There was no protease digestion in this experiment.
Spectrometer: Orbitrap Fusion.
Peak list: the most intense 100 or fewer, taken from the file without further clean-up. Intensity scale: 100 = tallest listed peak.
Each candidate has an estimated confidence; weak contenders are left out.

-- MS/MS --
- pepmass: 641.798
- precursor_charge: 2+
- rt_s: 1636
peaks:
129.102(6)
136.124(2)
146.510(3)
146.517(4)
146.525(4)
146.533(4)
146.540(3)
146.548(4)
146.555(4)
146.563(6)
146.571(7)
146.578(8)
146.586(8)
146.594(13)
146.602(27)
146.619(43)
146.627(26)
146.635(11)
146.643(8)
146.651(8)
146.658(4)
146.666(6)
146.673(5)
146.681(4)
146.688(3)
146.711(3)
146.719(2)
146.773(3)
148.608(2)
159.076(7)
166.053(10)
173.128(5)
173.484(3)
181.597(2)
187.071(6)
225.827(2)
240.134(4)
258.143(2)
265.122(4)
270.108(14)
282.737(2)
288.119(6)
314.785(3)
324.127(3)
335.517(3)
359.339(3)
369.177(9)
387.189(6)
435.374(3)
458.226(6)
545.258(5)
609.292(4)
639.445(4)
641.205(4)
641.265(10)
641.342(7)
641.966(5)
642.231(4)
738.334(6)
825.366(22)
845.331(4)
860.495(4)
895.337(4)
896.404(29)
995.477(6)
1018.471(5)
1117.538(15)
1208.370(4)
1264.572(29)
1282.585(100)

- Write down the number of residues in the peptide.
  Its length is 12 residues.

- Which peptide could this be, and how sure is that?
    DATVASEKESVM(ox) 99%

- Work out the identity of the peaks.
  159.076 a2
166.053 y1
187.071 b2
240.134 VAS-18 internal
258.143 VAS internal
265.122 y2
270.108 b3-18
288.119 b3
369.177 b4-18
387.189 b4
458.226 b5
545.258 b6
609.292 y5
738.334 y6
825.366 y7
896.404 y8
995.477 y9
1018.471 b10
1117.538 b11
1282.585 prec

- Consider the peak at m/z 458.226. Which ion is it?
  The signal at m/z 458.226 corresponds to b5, namely the first 5 residues (DATVA), charge 1+.

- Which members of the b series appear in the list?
  b2, b3, b4, b5, b6, b10 and b11.

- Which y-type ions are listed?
  y1, y2, y5, y6, y7, y8 and y9.